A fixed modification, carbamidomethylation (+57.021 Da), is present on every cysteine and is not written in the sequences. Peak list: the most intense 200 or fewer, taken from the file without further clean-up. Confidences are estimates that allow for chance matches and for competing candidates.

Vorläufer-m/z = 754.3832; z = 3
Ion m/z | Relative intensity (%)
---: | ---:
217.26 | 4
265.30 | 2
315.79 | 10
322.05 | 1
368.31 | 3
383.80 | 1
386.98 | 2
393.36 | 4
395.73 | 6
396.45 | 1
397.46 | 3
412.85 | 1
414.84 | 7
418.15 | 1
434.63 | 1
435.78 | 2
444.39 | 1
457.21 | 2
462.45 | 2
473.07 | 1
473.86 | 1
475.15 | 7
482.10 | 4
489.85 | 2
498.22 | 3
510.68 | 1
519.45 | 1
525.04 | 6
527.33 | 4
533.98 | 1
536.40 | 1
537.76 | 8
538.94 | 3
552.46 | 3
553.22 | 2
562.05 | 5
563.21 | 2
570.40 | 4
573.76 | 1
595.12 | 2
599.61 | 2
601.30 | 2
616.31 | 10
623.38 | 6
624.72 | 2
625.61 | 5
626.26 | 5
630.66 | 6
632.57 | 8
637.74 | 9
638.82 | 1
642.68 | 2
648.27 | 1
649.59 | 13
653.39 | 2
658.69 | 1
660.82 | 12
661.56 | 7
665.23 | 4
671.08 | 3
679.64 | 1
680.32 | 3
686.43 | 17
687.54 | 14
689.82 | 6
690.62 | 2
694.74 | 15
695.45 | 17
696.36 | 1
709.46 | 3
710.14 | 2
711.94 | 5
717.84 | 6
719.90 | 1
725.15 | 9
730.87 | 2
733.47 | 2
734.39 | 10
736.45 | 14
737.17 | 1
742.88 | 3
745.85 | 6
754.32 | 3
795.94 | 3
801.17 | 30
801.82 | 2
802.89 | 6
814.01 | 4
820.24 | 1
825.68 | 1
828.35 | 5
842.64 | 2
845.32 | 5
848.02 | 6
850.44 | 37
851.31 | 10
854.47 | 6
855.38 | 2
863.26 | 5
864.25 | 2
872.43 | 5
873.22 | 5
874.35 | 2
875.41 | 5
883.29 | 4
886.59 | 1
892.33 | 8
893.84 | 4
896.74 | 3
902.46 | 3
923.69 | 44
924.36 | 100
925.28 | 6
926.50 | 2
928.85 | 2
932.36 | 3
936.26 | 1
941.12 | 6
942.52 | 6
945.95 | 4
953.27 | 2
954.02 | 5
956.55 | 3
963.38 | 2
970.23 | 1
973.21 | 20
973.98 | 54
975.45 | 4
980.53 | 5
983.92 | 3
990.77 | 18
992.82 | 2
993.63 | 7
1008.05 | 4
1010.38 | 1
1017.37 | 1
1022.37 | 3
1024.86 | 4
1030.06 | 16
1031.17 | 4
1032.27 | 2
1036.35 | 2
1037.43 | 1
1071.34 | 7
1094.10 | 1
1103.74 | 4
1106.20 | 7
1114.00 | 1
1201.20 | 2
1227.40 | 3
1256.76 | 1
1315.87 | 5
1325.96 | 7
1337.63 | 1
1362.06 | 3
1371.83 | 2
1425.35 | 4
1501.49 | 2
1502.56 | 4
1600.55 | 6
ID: SDIVM(+15.99)VVLNAEEGIQEQDKK
Chance of being right: 90%
Could also be: none found
Modified residues: oxidation on M5
Theoretical neutral mass: 2260.1257 Da
Precursor mass error: +0.9 ppm
Matched intensity: 32%
Protein match: GTPase Der (der, A0A2T5ILJ8)
Order not fixed by the main ion series: S1-D2, V7-L8, A10-E11, E12-K20
Labelled peaks:
y9 2+	537.76
y16 3+	616.31
y11 2+	637.74
y17 3+	649.59
y12 2+	694.74
y14 2+	801.17
y15 2+	850.44
y16 2+	924.36
y17 2+	973.98
y18 2+	1030.06

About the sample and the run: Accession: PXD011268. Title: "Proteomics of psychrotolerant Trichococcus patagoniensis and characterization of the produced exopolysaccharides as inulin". Sampled organism(s): Trichococcus patagoniensis. Sample details: strain: DSM 18806T; material: cells; treatment: growth at 30 °C; extract: French press lysate, in-gel tryptic digest; fraction: gel slice b. Proteins were proteolysed with trypsin. Setup: LTQ Orbitrap, CID. Fragment masses are of low resolution, good to about 0.5 m/z.